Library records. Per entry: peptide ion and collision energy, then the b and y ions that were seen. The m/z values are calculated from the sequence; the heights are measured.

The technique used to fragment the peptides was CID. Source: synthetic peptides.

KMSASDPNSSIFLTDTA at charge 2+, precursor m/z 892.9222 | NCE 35
<pre>
260.143	0.1 "b(2)"
306.130	0.4 "y(3)"
347.175	0.4 "b(3)"
407.177	1.4 "y(4)"
416.187	0.1 "b(8)^2+"
418.212	0.5 "b(4)"
503.219	0.3 "b(10)^2+"
505.244	1.7 "b(5)"
520.261	2.4 "y(5)"
559.761	0.4 "b(11)^2+"
620.271	10.9 "b(6)"
633.295	0.8 "b(12)^2+"
667.330	8.5 "y(6)"
689.837	3.6 "b(13)^2+"
717.324	1.1 "b(7)"
740.361	6.8 "b(14)^2+"
780.414	2.1 "y(7)"
797.875	100.0 "b(15)^2+"
831.367	2.1 "b(8)"
848.398	63.5 "b(16)^2+"
867.446	0.9 "y(8)"
918.399	2.0 "b(9)"
954.478	0.2 "y(9)"
1005.431	2.4 "b(10)"
1068.521	0.2 "y(10)"
1118.515	20.1 "b(11)"
1165.573	8.5 "y(11)"
1265.583	9.2 "b(12)"
1280.600	1.1 "y(12)"
1367.633	1.1 "y(13)"
1378.667	13.2 "b(13)"
1438.670	0.6 "y(14)"
1479.715	3.2 "b(14)"
1525.702	0.8 "y(15)"
1594.742	1.2 "b(15)"
1656.742	0.1 "y(16)"
</pre>

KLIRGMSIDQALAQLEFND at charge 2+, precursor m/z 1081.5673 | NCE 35
<pre>
355.270	0.9 "b(3)"
395.156	4.2 "y(3)"
511.371	3.3 "b(4)"
524.199	2.1 "y(4)"
568.393	1.2 "b(5)"
607.340	1.1 "b(11)^2+"
637.283	6.4 "y(5)"
663.882	4.3 "b(12)^2+"
699.400	12.2 "b(13)^2+"
699.433	12.2 "b(6)"
763.430	12.2 "b(14)^2+"
765.341	6.9 "y(6)"
786.465	3.0 "b(7)"
819.972	23.2 "b(15)^2+"
836.378	9.4 "y(7)"
884.493	46.3 "b(16)^2+"
899.549	15.6 "b(8)"
904.436	0.8 "y(16)^2+"
949.463	10.4 "y(8)"
958.027	30.9 "b(17)^2+"
960.978	1.9 "y(17)^2+"
1014.576	100.0 "b(9)"
1015.049	100.0 "b(18)^2+"
1017.520	4.8 "y(18)^2+"
1020.500	3.0 "y(9)"
1142.635	13.7 "b(10)"
1148.558	13.1 "y(10)"
1213.672	23.3 "b(11)"
1263.585	2.0 "y(11)"
1326.756	48.7 "b(12)"
1376.669	0.5 "y(12)"
1397.793	41.2 "b(13)"
1463.701	1.2 "y(13)"
1525.852	28.0 "b(14)"
1594.742	0.4 "y(14)"
1638.936	12.5 "b(15)"
1651.763	1.6 "y(15)"
1767.979	15.5 "b(16)"
1807.864	2.2 "y(16)"
1915.047	0.3 "b(17)"
1920.948	0.6 "y(17)"
</pre>

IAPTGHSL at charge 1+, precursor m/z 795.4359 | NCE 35
<pre>
282.181	0.5 "b(3)"
356.193	3.3 "y(3)"
383.229	0.3 "b(4)"
413.214	2.7 "y(4)"
440.250	0.5 "b(5)"
514.262	1.5 "y(5)"
577.309	25.2 "b(6)"
611.315	100.0 "y(6)"
664.341	17.7 "b(7)"
682.352	6.1 "y(7)"
</pre>